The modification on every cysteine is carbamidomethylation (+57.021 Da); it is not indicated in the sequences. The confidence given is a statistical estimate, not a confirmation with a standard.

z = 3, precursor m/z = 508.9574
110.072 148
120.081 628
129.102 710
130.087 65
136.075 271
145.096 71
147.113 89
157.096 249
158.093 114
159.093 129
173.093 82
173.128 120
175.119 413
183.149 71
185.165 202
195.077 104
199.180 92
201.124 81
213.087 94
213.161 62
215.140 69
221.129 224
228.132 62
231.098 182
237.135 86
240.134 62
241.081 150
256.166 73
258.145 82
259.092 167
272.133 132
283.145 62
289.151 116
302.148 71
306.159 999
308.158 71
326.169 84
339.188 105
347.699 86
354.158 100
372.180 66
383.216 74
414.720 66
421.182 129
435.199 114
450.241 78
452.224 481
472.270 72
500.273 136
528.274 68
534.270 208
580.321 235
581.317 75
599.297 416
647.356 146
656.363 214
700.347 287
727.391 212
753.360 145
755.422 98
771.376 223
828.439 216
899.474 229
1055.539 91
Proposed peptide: KIVHTDALIIDMR
ID confidence: high
Chemical formula: C67H117N19O19S
Theoretical neutral mass: 1523.8494 Da
Bond coverage: 7 of 12
From protein: Retinol-binding protein 3 (Rbp3, P49194)
Protein positions: 1068-1080
Organism: Mus musculus
Neutral mass: 1523.850 Da
Residues whose order the peaks leave open: K1-D6
Peak assignments:
110.072 148 H immonium
120.081 628 n/a
129.102 710 n/a
130.087 65 n/a
136.075 271 n/a
145.096 71 n/a
147.113 89 n/a
157.096 249 n/a
158.093 114 y1-17
159.093 129 n/a
173.093 82 n/a
173.128 120 n/a
175.119 413 y1
183.149 71 n/a
185.165 202 n/a
195.077 104 n/a
199.180 92 n/a
201.124 81 n/a
213.087 94 n/a
213.161 62 n/a
215.140 69 n/a
221.129 224 n/a
228.132 62 n/a
231.098 182 n/a
237.135 86 n/a
240.134 62 n/a
241.081 150 n/a
256.166 73 n/a
258.145 82 n/a
259.092 167 n/a
272.133 132 n/a
283.145 62 n/a
289.151 116 n/a
302.148 71 n/a
306.159 999 y2
308.158 71 n/a
326.169 84 n/a
339.188 105 b6-17(2+)
347.699 86 b6(2+)
354.158 100 n/a
372.180 66 n/a
383.216 74 b7(2+)
414.720 66 n/a
421.182 129 y3
435.199 114 n/a
450.241 78 n/a
452.224 481 n/a
472.270 72 n/a
500.273 136 n/a
528.274 68 n/a
534.270 208 y4
580.321 235 n/a
581.317 75 n/a
599.297 416 n/a
647.356 146 y5
656.363 214 n/a
700.347 287 n/a
727.391 212 n/a
753.360 145 n/a
755.422 98 n/a
771.376 223 n/a
828.439 216 n/a
899.474 229 n/a
1055.539 91 n/a

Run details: Organism: Mus musculus. The sample: strain: C57BL/6J; material: retina; extract: global proteome (no glycan enrichment). Enzymatic digestion was performed using trypsin. Instrument: LTQ Orbitrap Velos; fragmentation: HCD.